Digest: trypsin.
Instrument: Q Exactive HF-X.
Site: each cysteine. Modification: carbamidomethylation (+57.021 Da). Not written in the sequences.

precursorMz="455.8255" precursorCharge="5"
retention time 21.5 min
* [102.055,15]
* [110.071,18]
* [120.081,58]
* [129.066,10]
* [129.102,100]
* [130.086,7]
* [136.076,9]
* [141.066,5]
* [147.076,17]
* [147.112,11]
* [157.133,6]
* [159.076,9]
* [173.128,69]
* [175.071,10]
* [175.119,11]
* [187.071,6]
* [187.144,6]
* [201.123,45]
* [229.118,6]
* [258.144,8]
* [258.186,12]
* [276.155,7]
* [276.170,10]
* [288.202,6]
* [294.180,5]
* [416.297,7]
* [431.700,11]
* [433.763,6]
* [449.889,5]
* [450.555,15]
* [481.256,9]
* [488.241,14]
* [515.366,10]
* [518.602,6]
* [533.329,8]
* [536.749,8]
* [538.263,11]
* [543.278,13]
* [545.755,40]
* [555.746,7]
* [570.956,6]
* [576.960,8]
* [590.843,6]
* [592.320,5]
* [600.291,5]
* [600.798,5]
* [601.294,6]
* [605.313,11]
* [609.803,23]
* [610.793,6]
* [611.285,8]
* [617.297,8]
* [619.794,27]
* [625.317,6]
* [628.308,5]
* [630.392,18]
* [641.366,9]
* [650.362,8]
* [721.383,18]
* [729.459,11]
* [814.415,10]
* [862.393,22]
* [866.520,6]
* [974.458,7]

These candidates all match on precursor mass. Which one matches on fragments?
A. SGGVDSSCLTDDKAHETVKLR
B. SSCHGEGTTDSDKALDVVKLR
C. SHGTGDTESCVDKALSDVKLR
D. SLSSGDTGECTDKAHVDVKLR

Candidate D. Looking at matched b and y ions, we get 5 for A, 7 for B, 6 for C and 18 for D.

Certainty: 0.99
What each peak is: imm(E) = 102.055; imm(H) = 110.071; a2 = 173.128; y1 = 175.119; b2 = 201.123; y4^2+ = 258.186; y2 = 288.202; y3 = 416.297; y7^2+ = 433.763; y12^3+ = 481.256; y4 = 515.366; y9^2+ = 533.329; y14^3+ = 543.278; y15^3+ = 576.960; y10^2+ = 590.843; y5 = 630.392; y11^2+ = 641.366; y12^2+ = 721.383; y6 = 729.459; y14^2+ = 814.415; y7 = 866.520